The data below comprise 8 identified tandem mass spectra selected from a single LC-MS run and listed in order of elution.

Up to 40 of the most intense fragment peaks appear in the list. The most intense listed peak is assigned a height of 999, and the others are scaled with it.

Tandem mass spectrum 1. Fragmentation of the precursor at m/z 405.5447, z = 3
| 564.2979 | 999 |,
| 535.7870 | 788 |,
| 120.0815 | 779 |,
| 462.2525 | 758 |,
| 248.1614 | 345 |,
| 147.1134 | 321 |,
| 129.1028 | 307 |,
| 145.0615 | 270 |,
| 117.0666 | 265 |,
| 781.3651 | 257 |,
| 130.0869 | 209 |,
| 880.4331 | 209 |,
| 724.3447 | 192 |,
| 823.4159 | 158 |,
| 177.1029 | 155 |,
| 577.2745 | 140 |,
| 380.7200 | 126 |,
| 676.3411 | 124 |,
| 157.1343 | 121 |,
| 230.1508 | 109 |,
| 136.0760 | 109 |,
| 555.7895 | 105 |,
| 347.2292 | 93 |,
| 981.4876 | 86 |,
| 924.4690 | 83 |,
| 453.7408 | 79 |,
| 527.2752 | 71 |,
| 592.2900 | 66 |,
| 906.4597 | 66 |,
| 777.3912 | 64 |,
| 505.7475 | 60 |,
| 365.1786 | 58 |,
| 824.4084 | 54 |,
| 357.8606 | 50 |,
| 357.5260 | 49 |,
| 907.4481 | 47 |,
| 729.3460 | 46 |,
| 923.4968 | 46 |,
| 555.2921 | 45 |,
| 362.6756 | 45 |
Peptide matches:
- SGFYRQEVTK | 99%
Chemical formula: C54H83N15O17 | Calculated mass: 1213.6091 Da | Residues whose order the peaks leave open: R5-E7
Fragment ions:
117.0666,a2
120.0815,imm. F
129.1028,y1-H2O
130.0869,y1-NH3
136.0760,imm. Y
145.0615,b2
147.1134,y1
230.1508,y2-H2O
248.1614,y2
347.2292,y3
357.5260,y8³⁺
357.8606,y8³⁺ isotope
380.7200,y6²⁺
453.7408,y7-NH3²⁺
462.2525,y7²⁺
527.2752,y8-NH3²⁺
535.7870,y8²⁺
555.2921,y9-H2O²⁺
555.7895,y9-NH3²⁺
564.2979,y9²⁺
577.2745,internal YRQE
923.4968,y7

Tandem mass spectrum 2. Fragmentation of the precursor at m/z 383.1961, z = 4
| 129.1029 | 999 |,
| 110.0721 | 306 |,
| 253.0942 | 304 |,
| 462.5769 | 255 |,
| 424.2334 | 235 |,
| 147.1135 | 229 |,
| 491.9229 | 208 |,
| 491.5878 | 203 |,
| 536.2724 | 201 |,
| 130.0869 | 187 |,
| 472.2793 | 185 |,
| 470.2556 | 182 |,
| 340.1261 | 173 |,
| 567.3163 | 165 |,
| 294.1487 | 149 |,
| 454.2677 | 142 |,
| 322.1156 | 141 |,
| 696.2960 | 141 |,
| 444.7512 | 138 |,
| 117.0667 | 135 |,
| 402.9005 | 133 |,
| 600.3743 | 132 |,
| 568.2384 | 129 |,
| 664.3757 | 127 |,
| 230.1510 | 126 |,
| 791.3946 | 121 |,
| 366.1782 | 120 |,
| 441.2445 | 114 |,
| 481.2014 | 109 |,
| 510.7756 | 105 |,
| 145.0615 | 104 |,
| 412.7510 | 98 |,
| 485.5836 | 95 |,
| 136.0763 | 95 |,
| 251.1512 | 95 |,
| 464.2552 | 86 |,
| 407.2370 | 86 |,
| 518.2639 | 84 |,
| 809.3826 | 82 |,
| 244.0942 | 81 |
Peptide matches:
- GSDHLDQLKEIM[+15.9949]K | 99%
Chemical formula: C64H108N18O23S | Calculated mass: 1528.7555 Da | Residues whose order the peaks leave open: D6-L8
Fragment ions:
110.0721,imm. H
117.0667,a2
129.1029,y1-H2O
130.0869,y1-NH3
145.0615,b2
147.1135,y1
230.1510,y2-CH4SO
294.1487,y2
322.1156,internal SDH-H2O
340.1261,internal SDH
366.1782,internal DHL
407.2370,y3
424.2334,y10³⁺
444.7512,y7-NH3²⁺
462.5769,y11³⁺
472.2793,y4-CH4SO
491.5878,y12³⁺
491.9229,y12³⁺ isotope
510.7756,y8²⁺
518.2639,y4-H2O
536.2724,y4
567.3163,y9²⁺
600.3743,y5-CH4SO
664.3757,y5

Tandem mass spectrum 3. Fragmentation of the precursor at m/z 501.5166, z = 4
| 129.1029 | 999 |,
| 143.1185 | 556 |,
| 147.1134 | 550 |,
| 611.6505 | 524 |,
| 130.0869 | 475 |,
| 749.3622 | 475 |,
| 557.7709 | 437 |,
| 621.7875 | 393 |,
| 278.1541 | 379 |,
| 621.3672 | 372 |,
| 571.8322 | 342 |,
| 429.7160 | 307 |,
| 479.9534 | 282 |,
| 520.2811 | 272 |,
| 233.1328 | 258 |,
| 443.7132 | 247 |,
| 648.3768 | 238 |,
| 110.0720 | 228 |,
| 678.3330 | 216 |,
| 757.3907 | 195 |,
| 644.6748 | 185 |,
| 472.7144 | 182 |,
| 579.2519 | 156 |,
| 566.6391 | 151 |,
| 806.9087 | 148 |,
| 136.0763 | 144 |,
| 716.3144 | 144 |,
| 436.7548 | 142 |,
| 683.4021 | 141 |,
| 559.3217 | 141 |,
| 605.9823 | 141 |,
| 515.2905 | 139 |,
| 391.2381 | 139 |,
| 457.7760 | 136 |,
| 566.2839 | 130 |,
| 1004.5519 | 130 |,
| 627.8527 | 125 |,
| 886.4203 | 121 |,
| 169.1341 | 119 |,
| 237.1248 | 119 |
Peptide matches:
- TLFKGSDHLDQLKEIMK | 90%
Chemical formula: C89H147N23O27S | Calculated mass: 2002.0557 Da | Residues whose order the peaks leave open: T1-K4, G5-D7, D10-L12
Fragment ions:
110.0720,imm. H
129.1029,y1-H2O
130.0869,y1-NH3
147.1134,y1
278.1541,y2
391.2381,y3
436.7548,y7-NH3²⁺
520.2811,y4
559.3217,y9²⁺
627.8527,y10²⁺
648.3768,y5
757.3907,y13²⁺
1004.5519,y8

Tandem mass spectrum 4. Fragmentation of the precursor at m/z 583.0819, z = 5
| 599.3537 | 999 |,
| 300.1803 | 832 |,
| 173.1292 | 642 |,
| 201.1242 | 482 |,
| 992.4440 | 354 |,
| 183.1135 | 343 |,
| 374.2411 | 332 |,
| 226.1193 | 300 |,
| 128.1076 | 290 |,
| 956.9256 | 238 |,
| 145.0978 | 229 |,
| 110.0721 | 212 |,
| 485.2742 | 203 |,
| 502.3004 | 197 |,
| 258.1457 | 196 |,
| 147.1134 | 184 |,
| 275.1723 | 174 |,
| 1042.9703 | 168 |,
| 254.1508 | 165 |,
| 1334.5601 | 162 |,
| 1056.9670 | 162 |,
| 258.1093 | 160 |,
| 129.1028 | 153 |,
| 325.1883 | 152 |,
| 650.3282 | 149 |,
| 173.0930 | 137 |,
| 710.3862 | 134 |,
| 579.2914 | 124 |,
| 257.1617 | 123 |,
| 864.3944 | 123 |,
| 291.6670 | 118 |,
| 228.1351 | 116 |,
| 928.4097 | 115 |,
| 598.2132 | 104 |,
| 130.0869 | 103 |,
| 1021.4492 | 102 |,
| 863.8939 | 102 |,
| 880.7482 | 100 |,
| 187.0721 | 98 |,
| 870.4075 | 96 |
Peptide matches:
- VTAGEALAHPYFESLHDTEDEPQVQK | 90%
Chemical formula: C128H191N33O45 | Calculated mass: 2910.3672 Da | Residues whose order the peaks leave open: V1-T2, G4-E21
Fragment ions:
110.0721,imm. H
129.1028,y1-H2O
130.0869,y1-NH3
145.0978,internal TA-CO
147.1134,y1
173.0930,internal TA
173.1292,a2
183.1135,b2-H2O
187.0721,internal GE
201.1242,b2
226.1193,internal PQ
228.1351,internal QV
254.1508,b3-H2O
257.1617,y2-H2O
258.1093,internal AGE
258.1457,y2-NH3
275.1723,y2
291.6670,y5-NH3²⁺
300.1803,y5²⁺
325.1883,internal PQV
374.2411,y3
485.2742,y4-NH3
502.3004,y4
599.3537,y5
710.3862,y6-H2O
880.7482,y23³⁺

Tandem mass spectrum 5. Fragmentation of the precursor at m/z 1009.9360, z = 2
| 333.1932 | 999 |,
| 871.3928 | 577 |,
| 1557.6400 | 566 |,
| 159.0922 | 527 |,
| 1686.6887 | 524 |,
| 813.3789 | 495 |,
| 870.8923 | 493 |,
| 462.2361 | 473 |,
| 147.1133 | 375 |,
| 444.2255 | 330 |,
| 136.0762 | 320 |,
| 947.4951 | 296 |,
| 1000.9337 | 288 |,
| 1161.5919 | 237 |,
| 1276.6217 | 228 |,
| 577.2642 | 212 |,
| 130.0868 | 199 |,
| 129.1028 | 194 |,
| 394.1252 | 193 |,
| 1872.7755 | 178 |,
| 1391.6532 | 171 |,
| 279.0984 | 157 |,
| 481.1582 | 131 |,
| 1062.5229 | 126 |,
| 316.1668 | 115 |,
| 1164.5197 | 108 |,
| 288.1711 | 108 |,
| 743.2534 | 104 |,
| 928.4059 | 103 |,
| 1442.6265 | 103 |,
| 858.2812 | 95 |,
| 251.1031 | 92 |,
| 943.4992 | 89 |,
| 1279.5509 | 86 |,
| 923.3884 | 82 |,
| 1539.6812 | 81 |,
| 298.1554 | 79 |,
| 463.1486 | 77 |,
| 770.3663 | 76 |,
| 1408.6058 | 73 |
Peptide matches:
- YDDSFDDVDRTLDEWK | 99%
Chemical formula: C88H123N21O34 | Calculated mass: 2017.8541 Da | Residues whose order the peaks leave open: R10-L12
Fragment ions:
129.1028,y1-H2O
130.0868,y1-NH3
136.0762,imm. Y
147.1133,y1
159.0922,imm. W
251.1031,a2
279.0984,b2
316.1668,y2-NH3
333.1932,y2
394.1252,b3
444.2255,y3-H2O
462.2361,y3
463.1486,b4-H2O
481.1582,b4
577.2642,y4
743.2534,b6
813.3789,y13²⁺
858.2812,b7
870.8923,y14²⁺
871.3928,y14²⁺ isotope
928.4059,y15²⁺
947.4951,y7
1000.9337,precursor-H2O²⁺
1062.5229,y8
1161.5919,y9
1276.6217,y10
1391.6532,y11
1557.6400,b13
1686.6887,b14
1872.7755,b15

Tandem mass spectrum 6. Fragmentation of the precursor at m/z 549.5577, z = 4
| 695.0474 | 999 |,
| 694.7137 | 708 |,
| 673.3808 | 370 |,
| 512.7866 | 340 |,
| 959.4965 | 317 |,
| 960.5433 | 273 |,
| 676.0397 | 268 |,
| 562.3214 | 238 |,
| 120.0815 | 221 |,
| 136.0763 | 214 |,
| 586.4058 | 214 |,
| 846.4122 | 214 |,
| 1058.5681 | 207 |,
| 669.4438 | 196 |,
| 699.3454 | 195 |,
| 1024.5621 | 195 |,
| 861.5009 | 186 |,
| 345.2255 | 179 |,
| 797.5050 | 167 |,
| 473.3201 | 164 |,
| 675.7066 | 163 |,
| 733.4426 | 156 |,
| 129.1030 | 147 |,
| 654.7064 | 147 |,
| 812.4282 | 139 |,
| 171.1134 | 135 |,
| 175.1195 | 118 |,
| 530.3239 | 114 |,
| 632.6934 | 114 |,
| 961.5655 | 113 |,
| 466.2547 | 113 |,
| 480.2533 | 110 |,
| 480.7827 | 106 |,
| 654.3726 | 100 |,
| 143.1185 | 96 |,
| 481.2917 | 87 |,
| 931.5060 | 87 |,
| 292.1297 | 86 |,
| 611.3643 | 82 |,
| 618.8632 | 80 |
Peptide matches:
- LGEDRIQFLVYQM[+15.9949]LKGLR | 99%
Chemical formula: C99H163N27O27S | Calculated mass: 2194.1932 Da | Residues whose order the peaks leave open: D4-Q7, G16-L17
Fragment ions:
120.0815,imm. F
136.0763,imm. Y
143.1185,a2
171.1134,b2
175.1195,y1
292.1297,internal YQ
345.2255,y3
473.3201,y4
480.2533,b8²⁺
512.7866,y8²⁺
530.3239,y9-CH4SO²⁺
562.3214,y9²⁺
586.4058,y5
618.8632,y10²⁺
632.6934,y15³⁺
669.4438,y6-CH4SO
675.7066,y16³⁺
676.0397,y16³⁺ isotope
694.7137,y17³⁺
695.0474,y17³⁺ isotope
733.4426,y6
797.5050,y7-CH4SO
812.4282,b7
861.5009,y7
931.5060,a8
959.4965,b8
1024.5621,y8

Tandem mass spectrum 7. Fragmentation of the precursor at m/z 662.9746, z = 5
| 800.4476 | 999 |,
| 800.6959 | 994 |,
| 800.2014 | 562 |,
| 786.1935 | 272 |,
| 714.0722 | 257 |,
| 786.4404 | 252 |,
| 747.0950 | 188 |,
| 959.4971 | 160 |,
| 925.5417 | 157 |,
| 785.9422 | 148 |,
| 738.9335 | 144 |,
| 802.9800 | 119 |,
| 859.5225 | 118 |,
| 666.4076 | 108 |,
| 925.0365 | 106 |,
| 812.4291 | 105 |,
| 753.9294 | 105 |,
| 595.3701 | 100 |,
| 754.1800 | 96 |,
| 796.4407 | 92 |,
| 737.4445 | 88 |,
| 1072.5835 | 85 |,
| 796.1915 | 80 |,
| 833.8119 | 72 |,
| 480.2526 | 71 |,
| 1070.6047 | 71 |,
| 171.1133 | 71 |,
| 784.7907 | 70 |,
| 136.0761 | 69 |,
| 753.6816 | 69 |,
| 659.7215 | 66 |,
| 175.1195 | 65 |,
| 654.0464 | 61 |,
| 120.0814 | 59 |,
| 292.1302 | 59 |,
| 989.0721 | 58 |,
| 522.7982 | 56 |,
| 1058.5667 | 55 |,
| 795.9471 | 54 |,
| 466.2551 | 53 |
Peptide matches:
- LGEDRIQFLVYQMLKGLRYIHAAGIIHR | 99%
Chemical formula: C152H244N44O37S | Calculated mass: 3309.8285 Da | Residues whose order the peaks leave open: L1-G2, E3-Q7, G16-H21, G24-H27
Fragment ions:
120.0814,imm. F
136.0761,imm. Y
171.1133,b2
175.1195,y1
480.2526,b8²⁺
595.3701,y5
659.7215,y17³⁺
666.4076,y6
714.0722,y18³⁺
737.4445,y7
738.9335,y13²⁺
747.0950,y19³⁺
784.7907,y20³⁺
802.9800,y14²⁺
812.4291,b7
833.8119,y21³⁺
859.5225,y15²⁺
925.0365,y16²⁺
925.5417,y16²⁺ isotope
959.4971,b8
989.0721,y17²⁺
1070.6047,y18²⁺
1072.5835,b9

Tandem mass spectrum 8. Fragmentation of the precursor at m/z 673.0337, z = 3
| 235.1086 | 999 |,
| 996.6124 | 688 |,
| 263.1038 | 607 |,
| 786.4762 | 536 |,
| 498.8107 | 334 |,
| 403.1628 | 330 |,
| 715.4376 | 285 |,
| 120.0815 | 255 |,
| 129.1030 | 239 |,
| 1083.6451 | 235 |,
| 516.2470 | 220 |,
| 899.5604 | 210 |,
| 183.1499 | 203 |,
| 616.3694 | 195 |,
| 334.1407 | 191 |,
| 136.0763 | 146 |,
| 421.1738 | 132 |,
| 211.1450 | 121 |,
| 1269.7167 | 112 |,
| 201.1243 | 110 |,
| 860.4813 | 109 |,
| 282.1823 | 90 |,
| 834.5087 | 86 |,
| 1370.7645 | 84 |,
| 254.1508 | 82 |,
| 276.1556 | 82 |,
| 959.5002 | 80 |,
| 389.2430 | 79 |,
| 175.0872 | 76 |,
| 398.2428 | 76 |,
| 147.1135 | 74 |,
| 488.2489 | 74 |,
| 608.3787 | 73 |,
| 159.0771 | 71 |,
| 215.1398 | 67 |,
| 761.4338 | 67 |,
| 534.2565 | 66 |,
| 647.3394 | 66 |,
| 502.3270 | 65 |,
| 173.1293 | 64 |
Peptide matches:
- DFASILTN[+0.9840]ASPLAVNLLEK | 99%
Chemical formula: C91H149N21O30 | Calculated mass: 2016.0779 Da | Residues whose order the peaks leave open: D1-F2, N8-A9
Fragment ions:
120.0815,imm. F
129.1030,y1-H2O
147.1135,y1
159.0771,internal AS
173.1293,internal SI-CO
183.1499,internal PL-CO
201.1243,internal SI
211.1450,internal PL
215.1398,internal LT
235.1086,a2
263.1038,b2
276.1556,y2
282.1823,internal PLA
334.1407,b3
389.2430,y3
398.2428,internal LAVN
403.1628,b4-H2O
421.1738,b4
498.8107,y9²⁺
502.3270,y4
516.2470,b5-H2O
534.2565,b5
608.3787,internal PLAVNL
616.3694,y5
647.3394,b6
715.4376,y6
786.4762,y7
899.5604,y8
996.6124,y9
1083.6451,y10
1269.7167,y12
1370.7645,y13

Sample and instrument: The sample was sourced from Homo sapiens. Proteolysis was carried out with trypsin. Fragmentation was carried out by HCD.